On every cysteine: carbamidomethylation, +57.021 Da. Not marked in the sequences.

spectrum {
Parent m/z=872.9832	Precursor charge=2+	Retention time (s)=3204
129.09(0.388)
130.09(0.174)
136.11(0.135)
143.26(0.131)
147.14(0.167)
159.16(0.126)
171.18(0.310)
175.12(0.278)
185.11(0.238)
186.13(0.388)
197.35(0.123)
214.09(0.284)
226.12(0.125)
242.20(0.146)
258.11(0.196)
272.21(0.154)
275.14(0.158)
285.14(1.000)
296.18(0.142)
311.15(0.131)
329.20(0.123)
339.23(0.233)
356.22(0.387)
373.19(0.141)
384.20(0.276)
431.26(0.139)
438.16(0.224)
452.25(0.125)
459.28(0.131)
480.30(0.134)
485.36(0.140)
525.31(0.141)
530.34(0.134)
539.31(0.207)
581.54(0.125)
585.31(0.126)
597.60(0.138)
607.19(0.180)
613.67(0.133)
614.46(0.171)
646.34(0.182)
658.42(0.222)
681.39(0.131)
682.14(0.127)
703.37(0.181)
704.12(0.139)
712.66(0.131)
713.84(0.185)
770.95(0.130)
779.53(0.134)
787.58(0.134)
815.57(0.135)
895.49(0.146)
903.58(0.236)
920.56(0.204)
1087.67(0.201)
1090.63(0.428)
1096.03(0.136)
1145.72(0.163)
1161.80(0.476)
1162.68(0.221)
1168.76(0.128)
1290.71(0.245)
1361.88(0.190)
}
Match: VANVAEAGIFDKAALQK (high, 99%)
Modifications: none | Matched intensity: 42% | Bonds covered: 12 of 16 | Protein: Acyl-acyl-carrier protein desaturase DesA2 (desA2, I7GF12) | Location: 236-252 | Taxon: Mycolicibacterium smegmatis | Measured neutral mass: 1743.952 Da
Fragment ions:
* 129.09 = y1-H2O
* 147.14 = y1
* 171.18 = b2
* 275.14 = y2
* 285.14 = b3
* 356.22 = a4
* 384.20 = b4
* 459.28 = y4
* 530.34 = y5
* 581.54 = y11^2+
* 658.42 = y6
* 681.39 = y13^2+
* 920.56 = y8
* 1087.67 = b11
* 1090.63 = y10
* 1161.80 = y11
* 1162.68 = y11 13C
* 1290.71 = y12
* 1361.88 = y13

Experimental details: In terms of species, the sample is from Mycolicibacterium smegmatis. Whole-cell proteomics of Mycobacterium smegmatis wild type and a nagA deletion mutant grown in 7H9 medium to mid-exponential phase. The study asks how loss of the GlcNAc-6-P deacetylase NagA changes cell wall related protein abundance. Recorded for this sample: material: whole cells; medium: Middlebrook 7H9; time: mid-exponential phase (OD600 0.8); genotype: wild type. Digest: trypsin. Data were collected on Orbitrap Fusion. Expect fragment mass errors of up to 0.5 m/z.